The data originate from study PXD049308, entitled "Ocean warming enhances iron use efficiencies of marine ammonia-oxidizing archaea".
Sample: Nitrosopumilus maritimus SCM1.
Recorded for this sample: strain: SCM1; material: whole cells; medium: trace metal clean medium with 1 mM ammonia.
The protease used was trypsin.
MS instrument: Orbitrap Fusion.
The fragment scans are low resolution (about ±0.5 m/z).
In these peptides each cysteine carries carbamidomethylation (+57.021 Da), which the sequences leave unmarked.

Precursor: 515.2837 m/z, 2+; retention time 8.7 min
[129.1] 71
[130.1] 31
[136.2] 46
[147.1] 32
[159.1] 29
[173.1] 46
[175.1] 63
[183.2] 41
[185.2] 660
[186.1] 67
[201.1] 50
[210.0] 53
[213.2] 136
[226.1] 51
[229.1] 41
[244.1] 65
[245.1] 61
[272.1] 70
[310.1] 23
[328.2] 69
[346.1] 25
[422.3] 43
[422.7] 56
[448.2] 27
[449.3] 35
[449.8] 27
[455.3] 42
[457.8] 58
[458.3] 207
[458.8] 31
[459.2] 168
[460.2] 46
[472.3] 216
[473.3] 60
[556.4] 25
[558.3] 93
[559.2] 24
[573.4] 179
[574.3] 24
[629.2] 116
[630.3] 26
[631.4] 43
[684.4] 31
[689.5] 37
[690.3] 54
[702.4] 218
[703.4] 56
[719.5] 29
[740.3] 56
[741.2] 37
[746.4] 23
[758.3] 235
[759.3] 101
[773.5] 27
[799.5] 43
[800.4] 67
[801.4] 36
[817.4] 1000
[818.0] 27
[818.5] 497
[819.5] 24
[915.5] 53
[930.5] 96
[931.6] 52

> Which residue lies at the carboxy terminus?
Arginine, i.e. R.

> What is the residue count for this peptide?
The peptide is 9 residues long.

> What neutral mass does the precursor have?
From (m/z − 1.00728) × 2 we get 1028.553 Da.

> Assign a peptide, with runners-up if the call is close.
VIDETPTVR
Confidence: firm

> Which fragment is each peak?
y1 at 175.1; y4 at 472.3; y5 at 573.4; y6 at 702.4; y7 at 817.4; y8 at 930.5; b2 at 213.2; b3 at 328.2; b5 at 558.3; y4-NH3 at 455.3; y5-NH3 at 556.4; y6-H2O at 684.4; y7-H2O at 799.5; y7-NH3 at 800.4; b3-H2O at 310.1; a2 at 185.2; y4+i at 473.3; b5+i at 559.2; y5+i at 574.3; y6+i at 703.4; y7-NH3+i at 801.4; y8+i at 931.6

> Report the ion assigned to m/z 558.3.
m/z 558.3 corresponds to b5, i.e. the first 5 residues (VIDET), charge 1+.